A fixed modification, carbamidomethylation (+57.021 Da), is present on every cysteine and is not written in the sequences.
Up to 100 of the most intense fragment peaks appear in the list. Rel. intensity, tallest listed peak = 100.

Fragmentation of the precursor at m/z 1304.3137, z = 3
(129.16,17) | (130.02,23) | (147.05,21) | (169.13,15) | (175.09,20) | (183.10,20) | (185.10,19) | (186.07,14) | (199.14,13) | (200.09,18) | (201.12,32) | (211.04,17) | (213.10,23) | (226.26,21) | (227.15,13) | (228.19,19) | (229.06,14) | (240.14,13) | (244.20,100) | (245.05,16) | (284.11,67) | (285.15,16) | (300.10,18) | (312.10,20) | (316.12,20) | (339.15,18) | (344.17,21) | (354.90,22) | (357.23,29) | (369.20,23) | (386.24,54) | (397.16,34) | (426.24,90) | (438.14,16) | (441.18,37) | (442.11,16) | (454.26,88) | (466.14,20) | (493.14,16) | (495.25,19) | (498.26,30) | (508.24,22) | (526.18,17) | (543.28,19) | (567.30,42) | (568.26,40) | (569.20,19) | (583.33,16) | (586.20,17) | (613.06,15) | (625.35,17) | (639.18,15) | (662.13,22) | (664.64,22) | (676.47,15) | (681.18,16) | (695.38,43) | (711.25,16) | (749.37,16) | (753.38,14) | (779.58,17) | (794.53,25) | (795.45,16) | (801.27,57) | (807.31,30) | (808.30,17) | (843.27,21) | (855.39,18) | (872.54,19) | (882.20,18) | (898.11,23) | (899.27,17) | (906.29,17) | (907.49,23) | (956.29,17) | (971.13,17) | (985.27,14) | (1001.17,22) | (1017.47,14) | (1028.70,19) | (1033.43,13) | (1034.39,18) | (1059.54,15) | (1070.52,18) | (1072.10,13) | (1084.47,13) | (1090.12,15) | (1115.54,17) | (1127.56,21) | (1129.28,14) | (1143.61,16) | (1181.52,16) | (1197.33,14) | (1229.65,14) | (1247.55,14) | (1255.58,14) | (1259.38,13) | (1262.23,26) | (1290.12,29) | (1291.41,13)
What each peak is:
147.05  y1
244.20  y2
357.23  y3
454.26  y4
567.30  y5
284.11  y5++
695.38  y6
794.53  y7
907.49  y8
1070.52  y9
1127.56  y10
1129.28  y20++
397.16  b4
625.35  b6
1084.47  b10
1262.23  b23++
130.02  y1-NH3
339.15  y3-H2O
211.04  b2-H2O
201.12  a2
369.20  a4
795.45  y7 isotope
ID: DLPADITTEQLNETIDELNANPDCTGYIVQLPLPK (confident, 99%)
Mods: only the fixed ones
Monoisotopic mass: 3909.9194 Da
Explained intensity: 31%
Bond coverage: 15 of 34
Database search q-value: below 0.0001
Species: Mycolicibacterium smegmatis
Measured neutral mass: 3909.919 Da

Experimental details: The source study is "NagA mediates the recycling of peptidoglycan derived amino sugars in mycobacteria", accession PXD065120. The sample was taken from Mycolicibacterium smegmatis. The sample: material: whole cells; medium: Middlebrook 7H9; time: mid-exponential phase (OD600 0.8); genotype: nagA deletion mutant. Proteolysis was carried out with trypsin. Tandem mass spectra were obtained on Orbitrap Fusion. Fragment masses are of low resolution, good to about 0.5 m/z.